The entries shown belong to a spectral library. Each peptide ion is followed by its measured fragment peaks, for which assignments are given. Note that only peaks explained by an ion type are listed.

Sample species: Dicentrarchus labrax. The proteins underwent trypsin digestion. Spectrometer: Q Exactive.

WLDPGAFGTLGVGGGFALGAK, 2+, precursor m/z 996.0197
147.113	27	y1
155.082	27	int(PG)
159.092	46	imm W
226.118	46	int(PGA)
229.119	10	int(LD)
270.108	17	int(DPG)
272.176	32	a2
275.172	25	y3
341.145	26	int(DPGA)
373.187	22	int(PGAF)
388.256	33	y4
415.198	25	b3
430.209	12	int(PGAFG)
459.292	17	y5
640.310	16	b6
720.403	24	y8
777.425	100	y9
780.420	11	y18-17^2
787.379	19	b7
788.928	39	y18^2
876.488	24	y10
933.516	93	y11
1046.601	44	y12
1147.646	24	y13
1204.668	64	y14
1334.701	31	y15-17
1351.734	60	y15
1422.778	14	y16
1479.784	15	y17
1576.849	26	y18
How sure: high, 99%

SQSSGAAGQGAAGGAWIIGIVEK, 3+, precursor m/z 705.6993
147.113	34	y1
159.092	99	imm W
186.087	25	int(GQ)
199.071	35	b2-17
201.123	13	int(VE-28)
216.098	63	b2
229.118	18	int(VE)
257.124	19	int(AGQ)
258.124	13	int(AW)
258.145	29	y2-18
272.175	22	int(WI-28)
276.155	37	y2
284.197	21	int(IIG)
300.170	12	int(WI)
303.130	18	b3
375.224	51	y3
399.224	16	int(GIVE)
488.308	15	y4
500.210	11	b6-18
518.219	13	b6
545.329	70	y5
589.258	13	b7
658.413	100	y6
771.497	76	y7
774.337	11	b9
831.360	20	b10
957.576	52	y8
1028.613	12	y9
1085.634	25	y10
1142.656	46	y11
1158.511	13	b15
1213.692	30	y12
1341.755	11	y14
How sure: high, 99%

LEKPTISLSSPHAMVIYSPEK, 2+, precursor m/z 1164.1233
312.190	27	int(PTI)
373.208	100	y3
460.240	62	y4
623.305	29	y5
682.415	41	b6
736.388	44	y6
966.502	29	y8
1037.528	32	y9
1271.648	42	y11
1445.709	64	y13
1645.830	89	y15
1955.026	33	b18
1957.012	73	y18
How sure: high, 99%